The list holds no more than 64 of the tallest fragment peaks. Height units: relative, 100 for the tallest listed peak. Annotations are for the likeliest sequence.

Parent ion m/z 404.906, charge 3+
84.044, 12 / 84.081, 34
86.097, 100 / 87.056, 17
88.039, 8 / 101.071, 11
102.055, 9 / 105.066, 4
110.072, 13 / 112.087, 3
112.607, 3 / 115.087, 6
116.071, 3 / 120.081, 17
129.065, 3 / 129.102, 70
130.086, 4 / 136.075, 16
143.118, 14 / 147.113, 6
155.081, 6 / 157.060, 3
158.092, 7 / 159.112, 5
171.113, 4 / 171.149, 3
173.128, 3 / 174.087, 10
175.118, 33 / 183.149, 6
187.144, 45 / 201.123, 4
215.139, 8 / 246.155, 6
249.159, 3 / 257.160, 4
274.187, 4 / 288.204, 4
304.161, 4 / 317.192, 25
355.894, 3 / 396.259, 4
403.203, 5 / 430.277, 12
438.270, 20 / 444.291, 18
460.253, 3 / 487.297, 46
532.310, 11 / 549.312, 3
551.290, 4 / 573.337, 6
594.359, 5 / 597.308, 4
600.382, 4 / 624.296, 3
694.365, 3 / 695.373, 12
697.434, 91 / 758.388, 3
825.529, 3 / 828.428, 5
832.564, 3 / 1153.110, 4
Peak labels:
- 175.118: y1+ +R
- 246.155: y2+ +A
- 317.192: y3+ +A
- 430.277: y4+ +L
- 487.297: y5+ +G
- 600.382: y6+ +I
- 697.434: y7+ +P
- 825.529: y8+ +K
- 158.092: y1-NH3+
- 87.056: a1+
- 174.087: a2+
- 143.118: internal IG-CO
- 171.113: internal IG
- 396.259: internal KPIG
- 84.081: immonium K-NH3
- 86.097: immonium L/I
- 112.087: immonium R-NH3
Suggested sequence: NSSVKPIGLAAR 99%
Chemical formula: C52H93N17O16
Share of listed intensity explained: 51%
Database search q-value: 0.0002
Protein match: Aminomethyltransferase (A0A5K4FCG5)
Protein positions: 250-261
Neutral mass: 1211.696 Da
Order not shown by the fragments: N1-V4

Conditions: The sample was taken from Schistosoma mansoni. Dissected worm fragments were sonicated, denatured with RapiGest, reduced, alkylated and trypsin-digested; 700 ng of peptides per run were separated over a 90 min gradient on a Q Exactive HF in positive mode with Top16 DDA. Sample conditions: material: esophageal fragment of adult worm; time: adult, 45 days after mouse infection. The enzyme used for digestion was trypsin. What were the spectra measured on? Q Exactive HF.